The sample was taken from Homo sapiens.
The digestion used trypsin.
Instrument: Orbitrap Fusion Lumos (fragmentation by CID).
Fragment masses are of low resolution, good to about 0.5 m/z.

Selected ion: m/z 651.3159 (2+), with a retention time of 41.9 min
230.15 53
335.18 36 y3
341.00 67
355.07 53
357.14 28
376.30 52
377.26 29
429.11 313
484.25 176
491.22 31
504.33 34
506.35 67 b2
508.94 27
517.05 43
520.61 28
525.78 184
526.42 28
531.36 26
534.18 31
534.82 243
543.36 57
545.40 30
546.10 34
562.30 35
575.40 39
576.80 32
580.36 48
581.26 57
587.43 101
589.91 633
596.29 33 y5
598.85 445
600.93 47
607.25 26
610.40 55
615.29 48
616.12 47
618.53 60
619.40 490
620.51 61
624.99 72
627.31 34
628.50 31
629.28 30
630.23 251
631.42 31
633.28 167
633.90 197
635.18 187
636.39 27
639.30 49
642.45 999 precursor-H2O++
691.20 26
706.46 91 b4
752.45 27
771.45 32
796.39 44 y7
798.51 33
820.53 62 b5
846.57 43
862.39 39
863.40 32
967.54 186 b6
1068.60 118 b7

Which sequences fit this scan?
(+229.16)-YLEANM(+15.99)TQS
How sure: near certain

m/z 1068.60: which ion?
Ion b7 is the peak at m/z 1068.60: the first 7 residues (YLEANMT), charge 1+.

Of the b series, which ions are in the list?
b2, b4, b5, b6 and b7.

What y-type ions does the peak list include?
y3, y5 and y7.

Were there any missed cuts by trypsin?
None present.